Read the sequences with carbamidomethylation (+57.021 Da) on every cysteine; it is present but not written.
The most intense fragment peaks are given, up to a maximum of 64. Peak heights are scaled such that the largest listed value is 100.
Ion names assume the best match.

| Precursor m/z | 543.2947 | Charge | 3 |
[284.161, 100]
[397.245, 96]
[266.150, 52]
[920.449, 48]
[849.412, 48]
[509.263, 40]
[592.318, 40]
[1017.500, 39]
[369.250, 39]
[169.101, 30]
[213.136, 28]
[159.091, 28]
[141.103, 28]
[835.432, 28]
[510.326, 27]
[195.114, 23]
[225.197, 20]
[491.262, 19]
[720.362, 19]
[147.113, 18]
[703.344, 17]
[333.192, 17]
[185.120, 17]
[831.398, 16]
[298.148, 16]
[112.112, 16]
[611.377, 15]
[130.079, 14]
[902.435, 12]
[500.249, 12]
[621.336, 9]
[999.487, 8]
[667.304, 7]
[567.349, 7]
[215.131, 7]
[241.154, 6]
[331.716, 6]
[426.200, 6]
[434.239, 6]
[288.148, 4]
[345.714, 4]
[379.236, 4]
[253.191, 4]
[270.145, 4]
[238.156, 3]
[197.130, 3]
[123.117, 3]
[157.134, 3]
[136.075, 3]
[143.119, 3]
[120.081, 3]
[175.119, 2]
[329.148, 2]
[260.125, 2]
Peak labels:
y1+ 147.113
immonium W 159.091
b2-H2O+ 195.114
int. TGT 260.125
b3-H2O+ 266.150
int. TPA 270.145
b3+ 284.161
y5-NH3++ 288.148
int. AEQ 329.148
y2+ 333.192
a4+ 369.250
b4-H2O+ 379.236
b4+ 397.245
int. PAEQ 426.200
y3+ 434.239
y4+ 491.262
y9-H2O++ 500.249
b5+ 510.326
b6+ 611.377
y6-NH3+ 703.344
y6+ 720.362
y7-H2O+ 831.398
y7+ 849.412
y8-H2O+ 902.435
y8+ 920.449
y9-H2O+ 999.487
y9+ 1017.500
Call: [+26.0157]-VSALLTPAEQTGTWK
Reliability: 90%
Matched intensity: 66%; Stretches of unproven order: V1-A3, Q10-T11

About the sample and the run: Biological source: Homo sapiens. Recorded for this sample: material: amniotic fluid. The digest was prepared with trypsin. Recorded on Orbitrap Exploris 480.